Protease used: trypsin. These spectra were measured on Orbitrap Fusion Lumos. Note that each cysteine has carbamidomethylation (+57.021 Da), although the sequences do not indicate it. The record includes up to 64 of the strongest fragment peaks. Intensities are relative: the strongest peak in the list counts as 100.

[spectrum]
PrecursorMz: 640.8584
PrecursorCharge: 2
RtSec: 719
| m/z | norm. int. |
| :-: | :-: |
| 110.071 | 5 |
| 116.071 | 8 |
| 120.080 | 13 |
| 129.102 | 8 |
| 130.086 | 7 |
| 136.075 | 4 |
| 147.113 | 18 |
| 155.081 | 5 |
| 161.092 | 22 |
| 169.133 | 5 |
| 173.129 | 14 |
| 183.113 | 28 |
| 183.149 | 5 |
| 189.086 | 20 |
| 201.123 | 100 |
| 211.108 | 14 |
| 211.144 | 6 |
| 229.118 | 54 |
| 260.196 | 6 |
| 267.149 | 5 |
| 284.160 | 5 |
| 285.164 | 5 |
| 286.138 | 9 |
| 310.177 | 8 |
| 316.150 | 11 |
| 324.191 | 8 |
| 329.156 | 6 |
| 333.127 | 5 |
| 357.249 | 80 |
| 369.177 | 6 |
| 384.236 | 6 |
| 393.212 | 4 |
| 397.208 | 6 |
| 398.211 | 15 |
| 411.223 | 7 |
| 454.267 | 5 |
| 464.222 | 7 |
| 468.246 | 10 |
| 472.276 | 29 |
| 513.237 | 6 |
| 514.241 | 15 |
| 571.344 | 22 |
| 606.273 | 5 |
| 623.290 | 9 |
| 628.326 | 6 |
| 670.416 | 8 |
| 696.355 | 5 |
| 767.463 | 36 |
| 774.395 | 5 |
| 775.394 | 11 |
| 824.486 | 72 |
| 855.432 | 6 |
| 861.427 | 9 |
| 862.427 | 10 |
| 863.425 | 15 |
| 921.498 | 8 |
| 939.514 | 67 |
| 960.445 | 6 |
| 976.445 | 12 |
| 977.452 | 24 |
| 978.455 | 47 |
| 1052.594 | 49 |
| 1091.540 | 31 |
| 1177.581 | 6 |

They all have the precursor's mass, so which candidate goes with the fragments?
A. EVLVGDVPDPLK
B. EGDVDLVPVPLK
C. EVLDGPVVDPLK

The answer is C. Matched b and y ions per candidate: 7 for A, 3 for B and 12 for C.

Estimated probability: 99%
Fragment annotation: 129.102 y1-18, 130.086 y1-17, 147.113 y1, 155.081 int GP, 183.149 int PL-28, 201.123 a2, 211.108 b2-18, 211.144 int PL, 229.118 b2, 260.196 y2, 286.138 int LDG, 324.191 b3-18, 357.249 y3, 369.177 int DGPV, 384.236 y7(2+), 411.223 int PVVD, 454.267 y4-18, 472.276 y4, 571.344 y5, 670.416 y6, 767.463 y7, 824.486 y8, 921.498 y9-18, 939.514 y9, 1052.594 y10